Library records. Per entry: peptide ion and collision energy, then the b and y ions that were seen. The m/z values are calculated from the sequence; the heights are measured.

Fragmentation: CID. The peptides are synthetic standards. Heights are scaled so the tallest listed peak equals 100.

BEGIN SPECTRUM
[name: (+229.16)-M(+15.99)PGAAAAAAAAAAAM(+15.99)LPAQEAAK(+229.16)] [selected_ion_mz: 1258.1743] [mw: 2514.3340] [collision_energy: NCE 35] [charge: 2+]
> 376.276 4 y1
> 377.206 4 b1
> 447.313 4 y2
> 518.350 8 y3
> 602.317 4 b4
> 647.393 4 y4
> 673.354 8 b5
> 744.391 8 b6
> 775.451 4 y5
> 815.428 12 b7
> 886.465 16 b8
> 943.541 100 y7
> 957.503 20 b9
> 1028.540 24 b10
> 1056.625 32 y8
> 1099.577 24 b11
> 1170.614 28 b12
> 1203.661 20 y9
> 1241.651 12 b13
> 1274.698 20 y10
> 1312.688 16 b14
> 1345.735 28 y11
> 1416.772 24 y12
> 1459.724 12 b15
> 1487.809 20 y13
> 1558.846 16 y14
> 1572.807 16 b16
> 1629.883 12 y15
> 1700.920 12 y16
> 1771.957 4 y17
> 1842.995 4 y18
END SPECTRUM

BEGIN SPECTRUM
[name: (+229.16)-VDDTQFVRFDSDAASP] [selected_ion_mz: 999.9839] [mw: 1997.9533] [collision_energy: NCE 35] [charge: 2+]
> 329.239 3 b1
> 444.266 17 b2
> 559.292 41 b3
> 595.822 5 b8++
> 660.340 3 b4
> 669.356 2 b9++
> 726.870 74 b10++
> 770.386 5 b11++
> 788.399 7 b5
> 827.899 80 b12++
> 863.418 17 b13++
> 898.936 62 b14++
> 935.467 10 b6
> 942.452 100 b15++
> 965.432 4 y9
> 1034.536 9 b7
> 1064.501 2 y10
> 1190.637 2 b8
> 1211.569 5 y11
> 1339.628 1 y12
> 1440.675 29 y13
> 1452.732 3 b10
> 1555.702 10 y14
> 1654.791 1 b12
> 1670.729 4 y15
> 1796.865 1 b14
END SPECTRUM

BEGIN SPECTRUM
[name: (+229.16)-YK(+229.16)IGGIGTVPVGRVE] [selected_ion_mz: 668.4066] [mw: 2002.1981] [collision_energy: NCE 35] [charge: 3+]
> 230.629 8 y4++
> 328.690 4 y6++
> 375.749 8 b2++
> 393.234 8 b1
> 432.291 13 b3++
> 457.259 3 y9++
> 460.251 12 y4
> 489.313 20 b5++
> 542.311 1 y11++
> 545.855 32 b6++
> 559.320 6 y5
> 570.822 2 y12++
> 574.366 32 b7++
> 624.889 100 b8++
> 627.364 2 y13++
> 656.373 55 y6
> 674.424 16 b9++
> 722.950 2 b10++
> 750.491 2 b2
> 755.441 9 y7
> 772.484 17 b11++
> 800.995 6 b12++
> 805.993 14 y14++
> 856.489 8 y8
> 863.576 1 b3
> 879.046 3 b13++
> 913.510 23 y9
> 977.618 2 b5
> 1026.594 3 y10
> 1083.616 3 y11
> 1090.703 1 b6
> 1140.637 8 y12
> 1147.724 2 b7
> 1248.772 2 b8
> 1253.721 2 y13
> 1347.840 2 b9
END SPECTRUM

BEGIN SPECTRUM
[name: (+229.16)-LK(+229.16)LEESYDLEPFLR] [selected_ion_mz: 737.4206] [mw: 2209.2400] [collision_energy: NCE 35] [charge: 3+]
> 343.254 4 b1
> 350.760 8 b2++
> 407.302 7 b3++
> 471.823 36 b4++
> 532.324 69 y4
> 536.344 33 b5++
> 579.860 20 b6++
> 661.367 14 y5
> 718.906 100 b8++
> 774.451 49 y6
> 775.448 36 b9++
> 813.596 1 b3
> 839.969 71 b10++
> 888.495 8 b11++
> 889.478 12 y7
> 934.504 6 y13++
> 942.639 2 b4
> 962.029 13 b12++
> 1018.571 8 b13++
> 1052.541 6 y8
> 1071.681 1 b5
> 1139.573 12 y9
> 1158.714 1 b6
> 1268.616 9 y10
> 1397.658 2 y11
> 1436.804 1 b8
> 1510.742 2 y12
> 1678.930 2 b10
END SPECTRUM

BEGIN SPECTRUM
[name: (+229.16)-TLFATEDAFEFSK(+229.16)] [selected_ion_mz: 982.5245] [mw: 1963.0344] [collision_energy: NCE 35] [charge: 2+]
> 331.218 20 b1
> 376.276 27 y1
> 444.302 28 b2
> 463.308 27 y2
> 536.779 1 y7++
> 591.370 52 b3
> 601.301 6 y8++
> 610.376 41 y3
> 662.407 30 b4
> 687.343 2 y10++
> 739.419 31 y4
> 763.455 23 b5
> 817.419 8 y12++
> 886.487 30 y5
> 892.498 31 b6
> 957.524 100 y6
> 1007.525 85 b7
> 1072.551 40 y7
> 1078.562 22 b8
> 1201.594 20 y8
> 1225.630 19 b9
> 1302.641 42 y9
> 1354.673 41 b10
> 1373.679 54 y10
> 1501.741 17 b11
> 1520.747 44 y11
> 1588.773 14 b12
> 1633.831 21 y12
END SPECTRUM

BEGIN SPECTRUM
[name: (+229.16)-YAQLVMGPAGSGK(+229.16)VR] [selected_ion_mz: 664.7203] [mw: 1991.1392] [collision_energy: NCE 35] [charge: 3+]
> 344.737 5 y4++
> 388.253 5 y5++
> 393.234 28 b1
> 416.764 7 y6++
> 452.282 5 y7++
> 464.271 21 b2
> 500.809 49 y8++
> 529.319 60 y9++
> 592.329 67 b3
> 594.840 67 y10++
> 631.445 12 y3
> 644.374 74 y11++
> 688.467 12 y4
> 700.916 19 y12++
> 705.413 100 b4
> 764.945 42 y13++
> 775.499 12 y5
> 800.464 72 y14++
> 804.482 95 b5
> 832.520 35 y6
> 859.987 14 b13++
> 903.557 12 y7
> 909.521 63 b14++
> 935.522 42 b6
> 992.544 42 b7
> 1000.610 44 y8
> 1057.632 56 y9
> 1160.634 2 b9
> 1188.672 40 y10
> 1287.740 12 y11
END SPECTRUM

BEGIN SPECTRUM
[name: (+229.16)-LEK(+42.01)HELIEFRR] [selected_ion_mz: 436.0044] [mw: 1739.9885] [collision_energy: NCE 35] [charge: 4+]
> 175.119 10 y1
> 239.648 79 y3++
> 304.169 3 y4++
> 321.705 4 b3++
> 343.254 2 b1
> 360.711 4 y5++
> 367.205 23 y8+++
> 390.234 23 b4++
> 417.253 30 y6++
> 421.910 23 b8+++
> 423.907 100 y9+++
> 454.756 27 b5++
> 466.921 2 y10+++
> 472.297 37 b2
> 478.288 1 y3
> 481.775 55 y7++
> 511.298 16 b6++
> 522.966 9 b10+++
> 550.304 33 y8++
> 567.840 18 b7++
> 632.361 78 b8++
> 642.402 13 b3
> 699.878 2 y10++
> 779.461 1 b4
END SPECTRUM

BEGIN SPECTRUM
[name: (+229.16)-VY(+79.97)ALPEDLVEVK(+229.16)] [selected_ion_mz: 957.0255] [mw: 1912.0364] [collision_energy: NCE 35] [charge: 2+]
> 329.239 6 b1
> 376.276 23 y1
> 475.344 18 y2
> 572.268 11 b2
> 604.387 22 y3
> 643.305 28 b3
> 703.455 10 y4
> 756.389 84 b4
> 816.539 51 y5
> 853.442 2 b5
> 931.566 13 y6
> 982.485 10 b6
> 1060.609 3 y7
> 1097.512 52 b7
> 1157.661 100 y8
> 1210.596 8 b8
> 1270.746 12 y9
> 1309.664 15 b9
> 1341.783 9 y10
> 1438.707 15 b10
> 1537.775 17 b11
> 1584.812 7 y11
END SPECTRUM

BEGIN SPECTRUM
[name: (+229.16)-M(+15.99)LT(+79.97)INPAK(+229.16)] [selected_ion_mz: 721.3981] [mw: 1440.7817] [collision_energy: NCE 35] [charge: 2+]
> 376.276 21 y1
> 377.206 15 b1
> 447.313 2 y2
> 490.290 10 b2
> 544.366 81 y3
> 658.409 82 y4
> 671.304 7 b3
> 771.493 100 y5
> 784.388 6 b4
> 898.431 40 b5
> 952.507 5 y6
> 995.483 1 b6
> 1065.591 5 y7
> 1066.521 11 b7
END SPECTRUM

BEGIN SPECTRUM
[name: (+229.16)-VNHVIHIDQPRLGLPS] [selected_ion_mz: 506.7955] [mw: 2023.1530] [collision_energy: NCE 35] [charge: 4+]
> 203.103 3 y2
> 340.208 2 b4++
> 386.559 1 b8+++
> 429.245 1 b9+++
> 570.332 2 b13+++
> 579.335 3 b8++
> 580.340 1 b3
> 608.026 100 b14+++
END SPECTRUM

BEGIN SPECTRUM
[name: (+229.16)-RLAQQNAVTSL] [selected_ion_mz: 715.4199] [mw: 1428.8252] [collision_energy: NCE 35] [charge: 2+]
> 219.134 2 y2
> 320.182 3 y3
> 386.271 5 b1
> 413.758 5 b5++
> 470.780 41 b6++
> 499.355 2 b2
> 506.298 100 b7++
> 555.833 81 b8++
> 570.393 7 b3
> 606.357 62 b9++
> 649.873 56 b10++
> 698.451 13 b4
> 826.510 8 b5
> 860.447 1 y8
> 940.553 7 b6
> 1011.590 18 b7
> 1110.658 35 b8
> 1211.706 6 b9
END SPECTRUM

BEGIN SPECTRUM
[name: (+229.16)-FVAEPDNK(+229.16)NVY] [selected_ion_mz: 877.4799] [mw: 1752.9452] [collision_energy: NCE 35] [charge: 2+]
> 377.239 29 b1
> 476.307 33 b2
> 539.790 1 y7++
> 547.344 31 b3
> 676.387 87 b4
> 680.387 15 b8++
> 689.364 4 y10++
> 737.409 44 b9++
> 752.450 6 y4
> 773.440 29 b5
> 786.943 62 b10++
> 866.493 31 y5
> 888.466 54 b6
> 981.520 3 y6
> 1002.509 4 b7
> 1078.573 100 y7
> 1207.616 17 y8
> 1278.653 34 y9
> 1359.767 1 b8
> 1377.721 20 y10
END SPECTRUM